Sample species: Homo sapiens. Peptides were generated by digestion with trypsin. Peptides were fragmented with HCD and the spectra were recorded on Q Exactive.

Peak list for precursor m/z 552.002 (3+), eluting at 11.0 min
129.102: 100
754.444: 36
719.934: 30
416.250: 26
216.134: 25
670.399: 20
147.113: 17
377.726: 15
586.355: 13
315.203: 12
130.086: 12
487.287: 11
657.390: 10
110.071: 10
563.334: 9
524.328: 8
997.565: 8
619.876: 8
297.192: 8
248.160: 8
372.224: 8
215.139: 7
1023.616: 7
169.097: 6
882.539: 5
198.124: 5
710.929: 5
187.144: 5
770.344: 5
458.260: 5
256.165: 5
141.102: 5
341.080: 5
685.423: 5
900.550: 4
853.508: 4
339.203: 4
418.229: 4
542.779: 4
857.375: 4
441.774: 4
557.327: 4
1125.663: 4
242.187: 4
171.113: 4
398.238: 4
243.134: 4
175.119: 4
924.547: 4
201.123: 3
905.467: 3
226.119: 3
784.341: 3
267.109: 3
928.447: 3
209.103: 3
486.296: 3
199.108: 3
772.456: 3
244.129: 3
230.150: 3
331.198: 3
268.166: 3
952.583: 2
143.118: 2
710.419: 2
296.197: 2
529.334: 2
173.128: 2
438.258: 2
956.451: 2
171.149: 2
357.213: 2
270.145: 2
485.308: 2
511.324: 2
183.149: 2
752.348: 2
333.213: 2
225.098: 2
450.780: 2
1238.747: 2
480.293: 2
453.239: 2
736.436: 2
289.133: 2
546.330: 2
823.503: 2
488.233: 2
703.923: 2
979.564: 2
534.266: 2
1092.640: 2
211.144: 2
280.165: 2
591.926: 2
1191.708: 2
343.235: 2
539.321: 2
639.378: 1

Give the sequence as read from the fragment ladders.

Charge 3+ and m/z 552.002 put the neutral mass of the precursor at 1652.984 Da.

For the y series, read from the C-terminus and start from water plus a proton (19.018):
y1 147.113: +128.095 = K
y2 248.160: +101.047 = T
y? 487.287: +239.127 = a gap that this step does not resolve
y? 586.355: +99.068 = V
y? 657.390: +71.035 = A
y? 754.444: +97.054 = P
y? 882.539: +128.095 = K
y? 997.565: +115.026 = D
y? 1125.663: +128.098 = K
How far from the last y ion to MH+? 528.33 = a gap that this step does not resolve

b fragments, read from the N-terminus, starting with one proton (1.007):
b2 216.134: +215.127 = tentatively K + S, order unknown
b3 315.203: +99.069 = V
b4 416.250: +101.047 = T
b5 529.334: +113.084 = L/I
b7 772.456: +243.122 = tentatively D + K, or R + S, order unknown
b8 900.550: +128.094 = K
b? 1238.747: +338.197 = a gap that this step does not resolve

Joining the ladders at b 1238.747 and y 487.287: 71.04 = A
Joining the ladders at b 1238.747 and y 248.160: 168.09 = tentatively A + P, order unknown

The steps fix <gap 215.127>VTLKDKPAVA<gap 168.09>TK, where a mass stands for residues that they leave open. I and L are not distinguished.

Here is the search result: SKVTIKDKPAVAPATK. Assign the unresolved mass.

The gap of 215.127 is SK, calculated 215.127.
The gap of 168.09 is PA, calculated 168.090.
Its calculated mass is 1652.983 Da, and the precursor gives 1652.984.

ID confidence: 99%
Peaks accounted for: 147.113 [y(1)]; 248.160 [y(2)]; 487.287 [y(5)]; 586.355 [y(6)]; 657.390 [y(7)]; 754.444 [y(8)]; 377.726 [y(8)(2+)]; 882.539 [y(9)]; 441.774 [y(9)(2+)]; 997.565 [y(10)]; 1125.663 [y(11)]; 563.334 [y(11)(2+)]; 670.399 [y(13)(2+)]; 719.934 [y(14)(2+)]; 480.293 [y(14)(3+)]; 216.134 [b(2)]; 315.203 [b(3)]; 416.250 [b(4)]; 529.334 [b(5)]; 772.456 [b(7)]; 900.550 [b(8)]; 450.780 [b(8)(2+)]; 1238.747 [b(12)]; 619.876 [b(12)(2+)]; 703.923 [b(14)(2+)]; 129.102 [y(1)-H2O]; 130.086 [y(1)-NH3]; 230.150 [y(2)-H2O]; 639.378 [y(7)-H2O]; 736.436 [y(8)-H2O]; 979.564 [y(10)-H2O]; 710.929 [y(14)-H2O(2+)]; 198.124 [b(2)-H2O]; 199.108 [b(2)-NH3]; 297.192 [b(3)-H2O]; 398.238 [b(4)-H2O]; 511.324 [b(5)-H2O]; 256.165 [b(5)-H2O(2+)]; 546.330 [precursor-NH3(3+)]; 141.102 [PA-CO internal]; 143.118 [AV-CO internal]; 169.097 [PA internal]; 171.113 [AV internal]; 173.128 [VT-CO internal]; 187.144 [TI-CO internal]; 201.123 [VT internal]; 215.139 [TI internal]; 242.187 [IK internal]; 244.129 [KD internal]; 268.166 [PAV internal]; 270.145 [PAT internal]; 339.203 [PAVA internal]; 343.235 [TIK internal]; 357.213 [IKD internal]; 372.224 [KDK internal]; 458.260 [TIKD internal]; 485.308 [IKDK internal]